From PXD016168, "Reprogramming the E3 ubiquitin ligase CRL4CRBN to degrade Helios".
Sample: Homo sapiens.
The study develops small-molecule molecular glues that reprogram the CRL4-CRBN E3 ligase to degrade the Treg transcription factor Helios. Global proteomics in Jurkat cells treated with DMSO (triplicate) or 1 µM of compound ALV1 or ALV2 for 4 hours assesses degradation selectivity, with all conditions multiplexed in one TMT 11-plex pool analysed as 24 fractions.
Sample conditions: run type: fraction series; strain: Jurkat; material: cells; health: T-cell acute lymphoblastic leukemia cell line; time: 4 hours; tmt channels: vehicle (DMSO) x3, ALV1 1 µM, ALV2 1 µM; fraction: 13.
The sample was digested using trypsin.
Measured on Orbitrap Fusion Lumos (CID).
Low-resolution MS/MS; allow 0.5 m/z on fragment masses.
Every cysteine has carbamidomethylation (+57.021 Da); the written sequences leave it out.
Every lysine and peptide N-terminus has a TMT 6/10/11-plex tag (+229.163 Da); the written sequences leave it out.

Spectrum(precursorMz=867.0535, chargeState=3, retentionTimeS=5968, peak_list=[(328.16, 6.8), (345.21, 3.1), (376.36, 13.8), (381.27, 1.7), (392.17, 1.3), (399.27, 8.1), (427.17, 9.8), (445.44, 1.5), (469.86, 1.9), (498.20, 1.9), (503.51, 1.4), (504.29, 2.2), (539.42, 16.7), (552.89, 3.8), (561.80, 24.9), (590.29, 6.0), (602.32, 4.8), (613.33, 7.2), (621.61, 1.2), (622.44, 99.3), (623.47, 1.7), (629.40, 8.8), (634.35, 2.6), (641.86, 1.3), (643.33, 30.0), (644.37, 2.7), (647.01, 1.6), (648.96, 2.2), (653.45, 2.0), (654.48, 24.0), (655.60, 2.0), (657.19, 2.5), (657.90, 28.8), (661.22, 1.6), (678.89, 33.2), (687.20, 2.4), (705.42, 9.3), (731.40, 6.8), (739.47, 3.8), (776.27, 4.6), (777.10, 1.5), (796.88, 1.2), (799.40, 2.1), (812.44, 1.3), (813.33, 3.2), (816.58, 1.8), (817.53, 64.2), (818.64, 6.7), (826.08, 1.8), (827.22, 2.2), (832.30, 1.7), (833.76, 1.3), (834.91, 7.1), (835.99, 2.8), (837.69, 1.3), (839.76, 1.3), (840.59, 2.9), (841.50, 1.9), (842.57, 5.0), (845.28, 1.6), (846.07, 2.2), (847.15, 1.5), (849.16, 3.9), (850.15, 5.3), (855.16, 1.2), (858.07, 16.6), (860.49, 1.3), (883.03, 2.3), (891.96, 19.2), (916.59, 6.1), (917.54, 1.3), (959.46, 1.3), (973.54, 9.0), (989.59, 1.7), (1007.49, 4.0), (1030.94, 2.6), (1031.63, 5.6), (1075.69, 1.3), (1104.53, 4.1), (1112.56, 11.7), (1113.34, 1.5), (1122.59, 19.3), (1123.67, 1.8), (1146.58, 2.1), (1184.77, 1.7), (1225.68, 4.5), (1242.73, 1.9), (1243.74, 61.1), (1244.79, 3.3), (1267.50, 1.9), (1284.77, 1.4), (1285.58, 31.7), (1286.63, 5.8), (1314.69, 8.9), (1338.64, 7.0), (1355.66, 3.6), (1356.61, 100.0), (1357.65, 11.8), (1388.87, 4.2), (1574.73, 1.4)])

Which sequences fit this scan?
DQEEEM[Oxidation]DYAPDDVYDYK [firm]

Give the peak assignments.
345.21 = b1, 376.36 = y1, 539.42 = y2, 561.80 = b7^2+, 602.32 = b3, 613.33 = y8-H2O^2+, 622.44 = y8^2+, 634.35 = b8-H2O^2+, 643.33 = b8^2+, 648.96 = y9-H2O^2+, 654.48 = y3, 655.60 = y3 isotope, 657.90 = y9^2+, 678.89 = b9^2+, 731.40 = b4, 739.47 = y10^2+, 799.40 = y4-H2O, 817.53 = y4, 818.64 = y4 isotope, 883.03 = b13-H2O^2+, 891.96 = b13^2+, 916.59 = y5, 917.54 = y5 isotope, 973.54 = b14^2+, 1007.49 = b6, 1030.94 = b15^2+, 1031.63 = y6, 1104.53 = b7-H2O, 1112.56 = b16^2+, 1122.59 = b7, 1123.67 = b7 isotope, 1146.58 = y7, 1225.68 = y8-H2O, 1243.74 = y8, 1244.79 = y8 isotope, 1285.58 = b8, 1286.63 = b8 isotope, 1314.69 = y9, 1338.64 = b9-H2O, 1356.61 = b9, 1357.65 = b9 isotope